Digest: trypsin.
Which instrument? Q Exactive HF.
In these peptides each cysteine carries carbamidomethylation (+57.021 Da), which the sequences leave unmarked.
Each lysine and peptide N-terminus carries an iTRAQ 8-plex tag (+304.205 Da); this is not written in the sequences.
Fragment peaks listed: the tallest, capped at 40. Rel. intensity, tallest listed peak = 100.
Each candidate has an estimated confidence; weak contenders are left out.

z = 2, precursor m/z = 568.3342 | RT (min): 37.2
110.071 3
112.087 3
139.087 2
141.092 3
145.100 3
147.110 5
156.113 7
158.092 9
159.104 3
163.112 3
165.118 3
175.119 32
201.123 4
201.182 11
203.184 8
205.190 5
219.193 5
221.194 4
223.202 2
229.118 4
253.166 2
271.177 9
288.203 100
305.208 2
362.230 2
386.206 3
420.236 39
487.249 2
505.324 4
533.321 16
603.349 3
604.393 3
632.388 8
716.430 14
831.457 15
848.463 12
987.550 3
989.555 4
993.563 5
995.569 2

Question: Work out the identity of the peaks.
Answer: 175.119 (y1 +R), 288.203 (y2 +L), 603.349 (y5 +VTD), 716.430 (y6 +L), 420.236 (b1 +D), 533.321 (b2 +L), 632.388 (b3 +V), 848.463 (b5 +TD), 158.092 (y1-NH3), 271.177 (y2-NH3), 386.206 (y3-NH3), 487.249 (y4-NH3), 505.324 (a2), 604.393 (a3), 201.123 (int. VT), 229.118 (int. DL), 112.087 (R-NH3 immonium)

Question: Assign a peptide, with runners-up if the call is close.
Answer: DLVTDLR
Confidence: 95%
Alternative assignments: none